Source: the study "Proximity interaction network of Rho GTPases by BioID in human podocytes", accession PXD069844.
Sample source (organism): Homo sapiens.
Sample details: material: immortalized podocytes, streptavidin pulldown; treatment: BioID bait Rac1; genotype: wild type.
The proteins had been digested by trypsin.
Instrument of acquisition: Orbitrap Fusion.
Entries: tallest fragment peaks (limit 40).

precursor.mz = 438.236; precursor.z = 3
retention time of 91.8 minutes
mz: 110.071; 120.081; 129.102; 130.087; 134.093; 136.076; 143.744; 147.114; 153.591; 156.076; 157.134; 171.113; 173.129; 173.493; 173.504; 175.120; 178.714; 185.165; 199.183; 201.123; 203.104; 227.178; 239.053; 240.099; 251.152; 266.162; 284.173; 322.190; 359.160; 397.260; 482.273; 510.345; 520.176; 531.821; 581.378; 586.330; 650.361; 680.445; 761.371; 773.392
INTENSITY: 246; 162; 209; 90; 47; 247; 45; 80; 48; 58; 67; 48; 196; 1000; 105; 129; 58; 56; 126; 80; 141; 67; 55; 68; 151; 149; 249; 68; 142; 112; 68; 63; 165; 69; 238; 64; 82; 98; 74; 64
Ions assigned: y2 at 284.173, imm H at 110.071, y5 at 581.378, y1-H2O at 129.102, b4 at 520.176, y2-H2O at 266.162, b3 at 359.160, a2 at 203.104, y3 at 397.260, y6 at 680.445, y1-NH3 at 130.087, y1 at 147.114, y4 at 510.345
Candidate peptides: {"TEQC(cm)LVALLHK": "firm, 99%"}
Modified residues: carboxymethylation on C4 | Molecular formula: C57H97N15O18S | Explained intensity: 37% | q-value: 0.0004 | Protein's organism: Homo sapiens